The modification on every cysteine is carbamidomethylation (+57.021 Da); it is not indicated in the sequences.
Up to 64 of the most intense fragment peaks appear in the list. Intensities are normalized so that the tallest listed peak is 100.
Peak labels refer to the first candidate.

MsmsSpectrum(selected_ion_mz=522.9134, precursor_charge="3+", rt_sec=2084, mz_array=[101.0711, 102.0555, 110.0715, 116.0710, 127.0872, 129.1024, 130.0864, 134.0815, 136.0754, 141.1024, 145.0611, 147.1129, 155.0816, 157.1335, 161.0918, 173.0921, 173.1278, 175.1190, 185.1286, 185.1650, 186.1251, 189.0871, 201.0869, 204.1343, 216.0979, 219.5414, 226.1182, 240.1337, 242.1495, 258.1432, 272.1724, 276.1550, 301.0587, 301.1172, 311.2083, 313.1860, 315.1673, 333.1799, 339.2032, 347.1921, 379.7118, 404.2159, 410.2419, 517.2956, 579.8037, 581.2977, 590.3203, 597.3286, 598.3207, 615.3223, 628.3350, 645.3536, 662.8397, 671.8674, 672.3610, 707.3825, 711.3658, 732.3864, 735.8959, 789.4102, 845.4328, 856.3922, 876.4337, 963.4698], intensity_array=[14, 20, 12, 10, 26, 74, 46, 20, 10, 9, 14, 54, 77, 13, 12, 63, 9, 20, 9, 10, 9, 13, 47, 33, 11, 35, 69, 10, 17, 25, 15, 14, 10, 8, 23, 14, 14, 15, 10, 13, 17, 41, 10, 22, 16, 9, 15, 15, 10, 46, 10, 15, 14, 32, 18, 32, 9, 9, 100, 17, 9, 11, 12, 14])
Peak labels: 101.0711 [imm(Q)] | 102.0555 [imm(E)] | 129.1024 [y1-H2O] | 130.0864 [y1-NH3] | 147.1129 [y1] | 173.0921 [a2] | 186.1251 [y2-H2O] | 201.0869 [b2] | 204.1343 [y2] | 313.1860 [QLA internal] | 315.1673 [y3-H2O] | 333.1799 [y3] | 404.2159 [y4] | 517.2956 [y5] | 628.3350 [y6-NH3] | 645.3536 [y6] | 732.3864 [y7] | 789.4102 [y8] | 876.4337 [y9] | 963.4698 [y10]
Peptide: AEGSSTASSGSQLAEGK, probability 99%
PTMs: none
Calculated monoisotopic mass: 1565.7169 Da
Error: +0.9 ppm
Bond coverage: 11 of 16
From protein: Constitutive coactivator of PPAR-gamma-like protein 1 (FAM120A, Q9NZB2)
Observed mass: 1565.718 Da
Residues the ladder does not order: A1-E2, G3-A7

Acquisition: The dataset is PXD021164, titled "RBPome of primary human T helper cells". Origin (species): Homo sapiens. The sample: material: CD4+ T helper cells (TH0 culture); treatment: UV crosslinking; extract: oligo-dT RNA interactome capture eluate, RNase treated. Peptides were generated by digestion with trypsin. Recorded with HCD fragmentation (instrument: Q Exactive HF).